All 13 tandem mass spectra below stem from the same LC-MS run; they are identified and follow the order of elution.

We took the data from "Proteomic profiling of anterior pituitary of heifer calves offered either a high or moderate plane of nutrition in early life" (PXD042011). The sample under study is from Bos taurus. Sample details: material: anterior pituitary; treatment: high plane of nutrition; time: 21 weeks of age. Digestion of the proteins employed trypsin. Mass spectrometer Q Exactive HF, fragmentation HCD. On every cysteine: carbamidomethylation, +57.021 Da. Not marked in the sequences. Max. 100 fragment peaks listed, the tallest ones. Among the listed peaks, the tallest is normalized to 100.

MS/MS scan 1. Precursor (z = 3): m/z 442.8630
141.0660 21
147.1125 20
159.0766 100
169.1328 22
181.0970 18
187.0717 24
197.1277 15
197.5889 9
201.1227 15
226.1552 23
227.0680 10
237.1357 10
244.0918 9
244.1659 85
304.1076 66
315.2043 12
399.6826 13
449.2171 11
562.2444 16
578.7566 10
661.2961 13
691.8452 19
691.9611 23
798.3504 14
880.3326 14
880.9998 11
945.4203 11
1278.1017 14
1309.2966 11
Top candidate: DAQDVHCDAAPK (99%)
Fragment matches:
mz,ion
147.1125,y1+
159.0766,a2+
187.0717,b2+
226.1552,y2-H2O+
237.1357,VH internal
244.0918,QD internal
244.1659,y2+
315.2043,y3+
399.6826,y7++
449.2171,y8++
562.2444,y10-NH3++
661.2961,y6+
798.3504,y7+

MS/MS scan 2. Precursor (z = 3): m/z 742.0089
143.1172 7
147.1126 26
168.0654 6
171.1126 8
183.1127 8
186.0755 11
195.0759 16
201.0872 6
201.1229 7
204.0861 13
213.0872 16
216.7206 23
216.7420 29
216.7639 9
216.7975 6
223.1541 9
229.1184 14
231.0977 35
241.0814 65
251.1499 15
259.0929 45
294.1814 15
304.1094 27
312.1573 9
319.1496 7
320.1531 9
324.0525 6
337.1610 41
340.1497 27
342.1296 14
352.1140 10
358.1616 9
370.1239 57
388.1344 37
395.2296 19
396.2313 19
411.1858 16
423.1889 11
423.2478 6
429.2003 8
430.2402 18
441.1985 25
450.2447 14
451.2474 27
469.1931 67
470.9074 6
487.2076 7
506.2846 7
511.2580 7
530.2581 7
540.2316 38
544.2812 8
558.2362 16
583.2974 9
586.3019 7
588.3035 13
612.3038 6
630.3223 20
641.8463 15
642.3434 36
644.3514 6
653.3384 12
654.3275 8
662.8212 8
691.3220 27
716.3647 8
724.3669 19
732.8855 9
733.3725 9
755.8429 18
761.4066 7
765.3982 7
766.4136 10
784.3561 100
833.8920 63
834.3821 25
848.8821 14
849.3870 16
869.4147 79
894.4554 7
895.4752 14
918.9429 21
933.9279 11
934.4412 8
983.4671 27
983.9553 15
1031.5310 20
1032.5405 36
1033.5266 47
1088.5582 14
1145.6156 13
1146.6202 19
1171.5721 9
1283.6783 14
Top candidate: EEEVAVGEGPGPRGDDAETGPR (99%)
Fragment matches:
mz,ion
143.1172,VA-CO internal
171.1126,VA internal
201.0872,AE internal
201.1229,EV-CO internal
229.1184,EV internal
231.0977,a2+
241.0814,b2-H2O+
259.0929,b2+
340.1497,EEV-H2O internal
358.1616,EEV internal
370.1239,b3-H2O+
388.1344,b3+
429.2003,EEVA internal
430.2402,y4+
469.1931,b4-H2O+
487.2076,b4+
540.2316,b5-H2O+
558.2362,b5+
612.3038,y6-H2O+
630.3223,y6+
654.3275,b13++
662.8212,y13++
691.3220,y14++
755.8429,y15++
784.3561,y16++
833.8920,y17++
869.4147,y18++
918.9429,y19++
983.4671,y20++

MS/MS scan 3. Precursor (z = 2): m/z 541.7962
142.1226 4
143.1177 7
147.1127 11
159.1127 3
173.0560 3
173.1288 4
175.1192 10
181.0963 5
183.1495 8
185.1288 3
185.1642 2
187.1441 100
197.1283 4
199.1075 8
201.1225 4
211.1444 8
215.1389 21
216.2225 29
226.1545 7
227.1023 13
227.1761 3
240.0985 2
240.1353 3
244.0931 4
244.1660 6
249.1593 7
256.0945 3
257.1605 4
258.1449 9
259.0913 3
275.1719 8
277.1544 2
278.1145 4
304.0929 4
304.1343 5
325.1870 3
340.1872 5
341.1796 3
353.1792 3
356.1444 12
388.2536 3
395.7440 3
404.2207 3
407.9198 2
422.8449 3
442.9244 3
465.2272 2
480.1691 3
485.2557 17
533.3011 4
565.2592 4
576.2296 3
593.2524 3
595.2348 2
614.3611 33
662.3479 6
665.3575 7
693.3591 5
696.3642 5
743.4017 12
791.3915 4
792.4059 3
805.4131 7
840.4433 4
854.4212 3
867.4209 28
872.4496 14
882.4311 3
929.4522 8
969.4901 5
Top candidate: LPEEPITQR (99%)
Fragment matches:
mz,ion
175.1192,y1+
183.1495,a2+
211.1444,b2+
340.1872,b3+
356.1444,PEE internal
404.2207,y3+
485.2557,y8++
614.3611,y5+
743.4017,y6+
872.4496,y7+
969.4901,y8+

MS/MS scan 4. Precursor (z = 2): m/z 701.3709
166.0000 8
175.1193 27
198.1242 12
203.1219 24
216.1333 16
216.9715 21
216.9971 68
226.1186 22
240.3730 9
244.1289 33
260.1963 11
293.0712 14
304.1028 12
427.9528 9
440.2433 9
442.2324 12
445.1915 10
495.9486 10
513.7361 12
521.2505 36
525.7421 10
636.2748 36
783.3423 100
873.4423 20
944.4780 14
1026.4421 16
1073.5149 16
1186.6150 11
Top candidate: SKLEAAIADAEQR (90%)
Fragment matches:
mz,ion
175.1193,y1+
198.1242,b2-H2O+
216.1333,b2+
440.2433,b4-H2O+
873.4423,y8+
944.4780,y9+
1073.5149,y10+
1186.6150,y11+

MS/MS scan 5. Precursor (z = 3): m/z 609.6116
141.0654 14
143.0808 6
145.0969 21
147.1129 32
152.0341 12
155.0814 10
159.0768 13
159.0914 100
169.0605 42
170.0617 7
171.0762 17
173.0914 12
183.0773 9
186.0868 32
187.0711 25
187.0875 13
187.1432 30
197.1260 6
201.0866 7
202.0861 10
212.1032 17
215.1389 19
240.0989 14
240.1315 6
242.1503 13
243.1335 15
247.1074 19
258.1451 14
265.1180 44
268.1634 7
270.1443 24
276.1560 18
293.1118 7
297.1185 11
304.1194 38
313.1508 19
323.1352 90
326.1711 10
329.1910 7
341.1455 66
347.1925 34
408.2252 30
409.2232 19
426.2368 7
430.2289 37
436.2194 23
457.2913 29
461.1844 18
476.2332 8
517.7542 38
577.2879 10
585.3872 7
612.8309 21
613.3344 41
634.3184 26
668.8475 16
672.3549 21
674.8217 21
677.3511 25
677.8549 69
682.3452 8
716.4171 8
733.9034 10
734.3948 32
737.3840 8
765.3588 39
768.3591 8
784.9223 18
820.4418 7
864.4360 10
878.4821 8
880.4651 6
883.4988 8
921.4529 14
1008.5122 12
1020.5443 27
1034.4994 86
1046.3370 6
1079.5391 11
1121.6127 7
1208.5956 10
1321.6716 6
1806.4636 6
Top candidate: EYWMDAEGEMKPGRK (90%)
Fragment matches:
mz,ion
147.1129,y1+
159.0914,immonium W
265.1180,a2+
293.1118,b2+
457.2913,y4+
461.1844,b3-H2O+
585.3872,y5+
674.8217,y12++
716.4171,y6+

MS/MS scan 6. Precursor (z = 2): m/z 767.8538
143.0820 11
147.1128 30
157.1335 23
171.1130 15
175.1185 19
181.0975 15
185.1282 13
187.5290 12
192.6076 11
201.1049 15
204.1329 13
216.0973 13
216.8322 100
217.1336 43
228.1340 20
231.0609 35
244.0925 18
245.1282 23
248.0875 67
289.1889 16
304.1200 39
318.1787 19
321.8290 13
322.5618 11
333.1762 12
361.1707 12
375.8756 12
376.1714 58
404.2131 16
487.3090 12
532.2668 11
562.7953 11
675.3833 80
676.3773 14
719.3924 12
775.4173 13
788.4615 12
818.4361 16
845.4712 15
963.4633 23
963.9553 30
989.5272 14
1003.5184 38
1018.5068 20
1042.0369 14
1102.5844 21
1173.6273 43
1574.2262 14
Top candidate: GSNEEDDIPLFNGK (90%)
Fragment matches:
mz,ion
147.1128,y1+
204.1329,y2+
318.1787,y3+
675.3833,y6+
788.4615,y7+
1018.5068,y9+

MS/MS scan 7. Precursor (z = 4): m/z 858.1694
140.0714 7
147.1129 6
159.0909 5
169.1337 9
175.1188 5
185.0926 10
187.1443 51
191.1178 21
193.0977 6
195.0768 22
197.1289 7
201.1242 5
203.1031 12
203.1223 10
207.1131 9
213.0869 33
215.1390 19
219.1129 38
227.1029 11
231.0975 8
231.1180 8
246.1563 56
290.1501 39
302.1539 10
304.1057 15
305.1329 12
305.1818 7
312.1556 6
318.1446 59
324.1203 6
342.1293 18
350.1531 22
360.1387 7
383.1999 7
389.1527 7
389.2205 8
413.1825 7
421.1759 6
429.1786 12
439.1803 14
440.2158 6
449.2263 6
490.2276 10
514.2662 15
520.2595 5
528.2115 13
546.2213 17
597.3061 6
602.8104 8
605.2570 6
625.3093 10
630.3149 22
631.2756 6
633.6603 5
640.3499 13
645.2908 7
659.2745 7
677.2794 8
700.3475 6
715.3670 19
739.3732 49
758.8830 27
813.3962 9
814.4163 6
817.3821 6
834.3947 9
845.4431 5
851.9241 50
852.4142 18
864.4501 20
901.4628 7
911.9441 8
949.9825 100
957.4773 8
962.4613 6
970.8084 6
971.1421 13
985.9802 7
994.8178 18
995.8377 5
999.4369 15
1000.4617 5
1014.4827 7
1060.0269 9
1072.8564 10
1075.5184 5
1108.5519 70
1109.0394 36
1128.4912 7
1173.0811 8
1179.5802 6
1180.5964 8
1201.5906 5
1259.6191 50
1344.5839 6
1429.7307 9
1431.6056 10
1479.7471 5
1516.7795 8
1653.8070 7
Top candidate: FAMVAPDVQIEDGKGTILISSEEGETEANNHK (90%)
Fragment matches:
mz,ion
147.1129,y1+
191.1178,a2+
219.1129,b2+
350.1531,b3+
449.2263,b4+
520.2595,b5+
813.3962,y7+
970.8084,y27+++
971.1421,y27+++ M+1
999.4369,y9+
1128.4912,y10+
1201.5906,b11+
1344.5839,y12+
1431.6056,y13+

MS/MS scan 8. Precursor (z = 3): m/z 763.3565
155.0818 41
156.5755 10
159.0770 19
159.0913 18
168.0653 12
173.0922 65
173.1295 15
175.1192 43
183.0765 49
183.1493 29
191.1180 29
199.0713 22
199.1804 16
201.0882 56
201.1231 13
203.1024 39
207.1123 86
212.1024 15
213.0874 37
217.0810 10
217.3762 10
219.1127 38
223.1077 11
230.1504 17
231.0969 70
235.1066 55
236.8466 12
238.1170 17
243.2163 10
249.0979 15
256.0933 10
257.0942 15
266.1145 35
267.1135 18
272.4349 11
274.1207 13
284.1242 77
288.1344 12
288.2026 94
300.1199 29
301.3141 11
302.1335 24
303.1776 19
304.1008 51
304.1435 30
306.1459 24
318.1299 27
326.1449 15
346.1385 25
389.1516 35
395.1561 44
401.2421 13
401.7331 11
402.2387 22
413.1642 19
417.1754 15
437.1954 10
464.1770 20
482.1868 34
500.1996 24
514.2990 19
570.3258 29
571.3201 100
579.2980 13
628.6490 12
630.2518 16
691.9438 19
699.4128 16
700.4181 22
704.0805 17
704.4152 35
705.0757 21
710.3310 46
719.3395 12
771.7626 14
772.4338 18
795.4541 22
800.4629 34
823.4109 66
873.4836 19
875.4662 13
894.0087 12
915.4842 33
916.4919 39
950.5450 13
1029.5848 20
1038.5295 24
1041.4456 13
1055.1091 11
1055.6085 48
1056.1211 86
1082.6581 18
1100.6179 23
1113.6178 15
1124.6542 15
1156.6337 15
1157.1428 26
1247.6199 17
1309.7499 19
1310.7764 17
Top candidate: EHDFFHLDPNNVIMFEQR (90%)
Fragment matches:
mz,ion
175.1192,y1+
249.0979,b2-H2O+
267.1135,b2+
303.1776,y2+
579.2980,y4+
710.3310,y5+
823.4109,y6+
1041.4456,b8+
1247.6199,y10+
Further peaks fit a co-eluting peptide: EATESFASDPILYRPVAVALDTKGPEIR/4 at m/z 762.15, with b2+ 201.0882, y2+ 288.2026, b3+ 302.1335, y4+ 514.2990, y5+ 571.3201, y6+ 699.4128, y7+ 800.4629

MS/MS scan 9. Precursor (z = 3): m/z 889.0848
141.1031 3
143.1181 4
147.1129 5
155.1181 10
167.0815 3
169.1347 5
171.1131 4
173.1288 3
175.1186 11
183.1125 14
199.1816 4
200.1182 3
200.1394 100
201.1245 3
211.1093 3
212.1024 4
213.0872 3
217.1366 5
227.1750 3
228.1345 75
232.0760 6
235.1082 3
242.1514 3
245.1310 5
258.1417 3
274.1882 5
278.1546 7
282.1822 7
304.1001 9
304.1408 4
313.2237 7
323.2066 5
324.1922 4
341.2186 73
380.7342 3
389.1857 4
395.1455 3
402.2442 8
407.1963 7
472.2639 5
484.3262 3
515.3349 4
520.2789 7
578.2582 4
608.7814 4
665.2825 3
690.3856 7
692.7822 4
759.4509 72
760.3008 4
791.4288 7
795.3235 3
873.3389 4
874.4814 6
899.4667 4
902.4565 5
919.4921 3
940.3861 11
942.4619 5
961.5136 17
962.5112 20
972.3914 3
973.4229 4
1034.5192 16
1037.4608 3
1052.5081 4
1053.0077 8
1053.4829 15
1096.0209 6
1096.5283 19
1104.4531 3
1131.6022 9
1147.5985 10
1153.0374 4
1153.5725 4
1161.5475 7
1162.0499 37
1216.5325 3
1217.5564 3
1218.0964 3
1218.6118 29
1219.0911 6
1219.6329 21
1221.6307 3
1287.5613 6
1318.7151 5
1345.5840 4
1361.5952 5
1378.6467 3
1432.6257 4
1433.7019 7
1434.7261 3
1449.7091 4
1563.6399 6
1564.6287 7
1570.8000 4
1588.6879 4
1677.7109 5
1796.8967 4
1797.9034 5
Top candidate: TAANGHCIDIYACALDQTGLLEMK (90%)
Fragment matches:
mz,ion
147.1129,y1+
278.1546,y2+
389.1857,y3-H2O+
407.1963,y3+
520.2789,y4+
608.7814,b11++
690.3856,y6+
791.4288,y7+
902.4565,y8-NH3+
919.4921,y8+
940.3861,b9+
1034.5192,y9+
1053.4829,b10+
1147.5985,y10+
1216.5325,b11+
1287.5613,b12+
1378.6467,y12+
1449.7091,y13+

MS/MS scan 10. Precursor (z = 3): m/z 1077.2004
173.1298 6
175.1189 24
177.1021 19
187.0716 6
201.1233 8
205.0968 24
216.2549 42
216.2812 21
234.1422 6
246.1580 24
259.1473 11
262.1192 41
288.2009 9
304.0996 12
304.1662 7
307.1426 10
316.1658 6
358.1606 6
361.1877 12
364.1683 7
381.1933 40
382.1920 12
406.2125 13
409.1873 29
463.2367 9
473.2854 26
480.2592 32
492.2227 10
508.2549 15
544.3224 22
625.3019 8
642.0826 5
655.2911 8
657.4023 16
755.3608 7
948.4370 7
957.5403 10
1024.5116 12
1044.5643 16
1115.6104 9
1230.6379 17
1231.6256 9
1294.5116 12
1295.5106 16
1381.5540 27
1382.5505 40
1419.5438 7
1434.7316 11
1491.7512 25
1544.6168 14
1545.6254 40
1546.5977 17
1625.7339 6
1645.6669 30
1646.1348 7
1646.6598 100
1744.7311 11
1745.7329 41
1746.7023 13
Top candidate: RAQGPDGGLTASTYSYLGGFDASSNVLAGQLR (90%)
Fragment matches:
mz,ion
175.1189,y1+
262.1192,GGF internal
288.2009,y2+
473.2854,y4+
544.3224,y5+
625.3019,b6+
657.4023,y6+
957.5403,y9+
1024.5116,b11+
1044.5643,y10+
1115.6104,y11+
1230.6379,y12+
1434.7316,y14+
1491.7512,y15+
1625.7339,b16+

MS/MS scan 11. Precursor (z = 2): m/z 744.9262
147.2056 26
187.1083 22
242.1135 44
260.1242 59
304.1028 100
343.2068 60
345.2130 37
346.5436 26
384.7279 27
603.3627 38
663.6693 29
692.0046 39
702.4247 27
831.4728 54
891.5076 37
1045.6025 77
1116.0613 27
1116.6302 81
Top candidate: TTGIATIEVFLPAR (99%)
Fragment matches:
mz,ion
242.1135,b3-H2O+
260.1242,b3+
343.2068,y3+
603.3627,y5+
702.4247,y6+
831.4728,y7+
1045.6025,y9+
1116.6302,y10+

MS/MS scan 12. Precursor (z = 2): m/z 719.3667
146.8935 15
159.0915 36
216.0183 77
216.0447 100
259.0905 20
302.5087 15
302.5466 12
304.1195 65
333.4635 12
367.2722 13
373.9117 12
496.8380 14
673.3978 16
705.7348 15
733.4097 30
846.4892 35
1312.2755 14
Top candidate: EEFWLGLDTLSK (90%)
Fragment matches:
mz,ion
159.0915,immonium W
259.0905,b2+
733.4097,y7+
846.4892,y8+

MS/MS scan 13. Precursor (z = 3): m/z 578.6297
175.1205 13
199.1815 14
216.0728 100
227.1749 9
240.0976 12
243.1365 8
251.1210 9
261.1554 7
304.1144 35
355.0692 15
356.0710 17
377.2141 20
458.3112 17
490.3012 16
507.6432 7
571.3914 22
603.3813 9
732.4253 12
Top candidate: GMGTNEDALIEILTTR (90%)
Fragment matches:
mz,ion
175.1205,y1+
377.2141,y3+
490.3012,y4+
603.3813,y5+
732.4253,y6+